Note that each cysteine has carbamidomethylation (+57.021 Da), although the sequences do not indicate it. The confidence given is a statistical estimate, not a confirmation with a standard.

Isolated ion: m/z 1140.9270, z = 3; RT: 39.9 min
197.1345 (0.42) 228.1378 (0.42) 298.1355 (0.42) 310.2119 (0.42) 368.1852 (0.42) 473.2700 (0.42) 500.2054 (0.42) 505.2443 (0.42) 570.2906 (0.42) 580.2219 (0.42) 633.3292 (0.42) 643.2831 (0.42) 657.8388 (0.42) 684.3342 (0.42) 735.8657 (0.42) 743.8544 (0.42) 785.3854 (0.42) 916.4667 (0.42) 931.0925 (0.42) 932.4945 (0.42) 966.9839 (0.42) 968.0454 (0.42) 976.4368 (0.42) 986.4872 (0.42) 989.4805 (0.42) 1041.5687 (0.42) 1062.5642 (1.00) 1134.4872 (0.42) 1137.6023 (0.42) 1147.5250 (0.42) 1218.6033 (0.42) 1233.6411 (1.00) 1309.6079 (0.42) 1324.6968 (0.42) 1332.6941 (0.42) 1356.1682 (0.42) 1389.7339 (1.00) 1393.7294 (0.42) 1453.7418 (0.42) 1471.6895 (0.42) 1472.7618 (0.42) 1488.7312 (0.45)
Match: QKQYSPLSAEEQVPVIYAGVNGFLDNIAVDR
Confidence in the match: 60%
Other candidates: n/a
Fragment assignments:
1062.5642,y9
1233.6411,y11 +NG
1332.6941,y12 +V
1389.7339,y13 +G
1393.7294,y26++
932.4945,b8
1488.7312,b13
785.3854,y7-NH3
657.8388,y12-H2O++
986.4872,b9-NH3
1471.6895,b13-NH3
735.8657,b13-H2O++
1472.7618,b27-NH3++
228.1378,AGV internal
310.2119,PVI internal

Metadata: Sample conditions: organism: Schwanniomyces etchellsii; strain: CECT 11406; material: yeast cells. Digested with trypsin. The measurements were made on TripleTOF 6600+.